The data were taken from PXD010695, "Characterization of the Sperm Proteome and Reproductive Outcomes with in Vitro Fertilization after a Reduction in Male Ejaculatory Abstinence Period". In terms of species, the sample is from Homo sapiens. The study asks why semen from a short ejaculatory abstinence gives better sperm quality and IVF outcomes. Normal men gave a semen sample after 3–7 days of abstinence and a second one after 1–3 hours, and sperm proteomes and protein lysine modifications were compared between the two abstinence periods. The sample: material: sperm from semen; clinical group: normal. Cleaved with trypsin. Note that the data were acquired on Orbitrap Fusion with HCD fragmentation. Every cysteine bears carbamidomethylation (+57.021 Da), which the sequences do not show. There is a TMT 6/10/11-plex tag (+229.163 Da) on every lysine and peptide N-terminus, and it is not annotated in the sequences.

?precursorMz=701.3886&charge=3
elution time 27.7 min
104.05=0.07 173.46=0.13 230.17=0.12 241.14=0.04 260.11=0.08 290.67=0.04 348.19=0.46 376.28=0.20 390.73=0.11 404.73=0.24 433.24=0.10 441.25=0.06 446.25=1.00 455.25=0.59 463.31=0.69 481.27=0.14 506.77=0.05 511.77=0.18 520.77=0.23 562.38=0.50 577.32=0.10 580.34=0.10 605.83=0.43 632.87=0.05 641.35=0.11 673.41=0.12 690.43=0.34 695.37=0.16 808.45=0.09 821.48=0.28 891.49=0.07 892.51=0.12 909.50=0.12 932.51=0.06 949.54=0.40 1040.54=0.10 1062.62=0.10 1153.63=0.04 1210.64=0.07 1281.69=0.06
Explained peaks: 376.28 y1; 463.31 y2; 562.38 y3; 690.43 y4; 821.48 y5; 892.51 y6; 949.54 y7; 1062.62 y8; 481.27 b3; 241.14 b3++; 580.34 b4; 290.67 b4++; 695.37 b5; 348.19 b5++; 808.45 b6; 404.73 b6++; 909.50 b7; 455.25 b7++; 1040.54 b8; 520.77 b8++; 1153.63 b9; 577.32 b9++; 1210.64 b10; 605.83 b10++; 1281.69 b11; 641.35 b11++; 673.41 y4-NH3; 932.51 y7-NH3; 891.49 b7-H2O; 446.25 b7-H2O++; 511.77 b8-H2O++; 260.11 internal MQ; 104.05 imm M; 230.17 intact tag
Candidate peptides:
* GGHVDLTMLGAMQVSK (0.99)
Modifications: only the fixed ones
Formula: C85[13C]8H158N22[15N]2O26S2
Share of listed intensity explained: 94%
Cleavages seen: 13 of 15
Source protein: Succinyl-CoA:3-ketoacid coenzyme A transferase 1, mitochondrial (OXCT1, P55809)
Taxon: Homo sapiens